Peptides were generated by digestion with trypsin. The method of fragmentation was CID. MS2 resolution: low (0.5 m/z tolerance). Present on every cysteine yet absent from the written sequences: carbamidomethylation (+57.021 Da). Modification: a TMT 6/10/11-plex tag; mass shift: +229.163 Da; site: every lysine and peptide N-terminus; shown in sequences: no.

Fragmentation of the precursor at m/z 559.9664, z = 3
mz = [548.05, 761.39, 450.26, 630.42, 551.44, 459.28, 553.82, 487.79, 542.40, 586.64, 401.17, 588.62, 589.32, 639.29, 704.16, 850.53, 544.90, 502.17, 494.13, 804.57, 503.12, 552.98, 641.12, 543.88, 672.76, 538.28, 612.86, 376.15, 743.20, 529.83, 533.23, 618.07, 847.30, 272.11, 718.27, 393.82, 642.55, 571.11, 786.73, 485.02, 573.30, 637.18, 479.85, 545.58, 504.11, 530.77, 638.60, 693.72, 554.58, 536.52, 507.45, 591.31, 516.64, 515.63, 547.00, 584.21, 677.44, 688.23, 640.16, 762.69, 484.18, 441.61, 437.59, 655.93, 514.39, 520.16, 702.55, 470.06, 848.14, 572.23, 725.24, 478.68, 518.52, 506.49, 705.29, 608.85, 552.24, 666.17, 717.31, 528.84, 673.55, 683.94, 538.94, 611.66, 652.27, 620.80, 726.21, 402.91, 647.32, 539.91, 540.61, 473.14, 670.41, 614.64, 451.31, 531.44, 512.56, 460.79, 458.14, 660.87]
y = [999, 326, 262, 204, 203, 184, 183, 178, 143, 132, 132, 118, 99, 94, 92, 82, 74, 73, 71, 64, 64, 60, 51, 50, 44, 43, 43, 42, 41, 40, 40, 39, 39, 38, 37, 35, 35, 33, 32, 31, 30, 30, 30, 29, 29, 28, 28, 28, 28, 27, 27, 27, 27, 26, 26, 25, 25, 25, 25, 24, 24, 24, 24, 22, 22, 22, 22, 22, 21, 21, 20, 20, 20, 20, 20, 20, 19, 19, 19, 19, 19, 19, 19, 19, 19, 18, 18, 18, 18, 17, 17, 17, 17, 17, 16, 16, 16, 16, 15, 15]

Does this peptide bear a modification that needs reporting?
None.

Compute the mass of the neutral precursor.
The value is 1676.877 Da, the product of (m/z − 1.00728) and 3.

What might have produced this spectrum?
LSSLSSLGDSTPER (prob. 0.99)

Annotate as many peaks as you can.
761.39	y7
450.26	b7-H2O(2+)
630.42	b4
459.28	b7(2+)
487.79	b8(2+)
401.17	y3
589.32	y5
639.29	b11(2+)
704.16	y6
804.57	b6
705.29	y6 M+1

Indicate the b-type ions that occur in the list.
b4, b6, b7, b8 and b11.

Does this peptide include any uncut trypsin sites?
There are none.

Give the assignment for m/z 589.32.
m/z: 589.32 | Ion: y5 | Description: the last 5 residues (STPER), charge 1+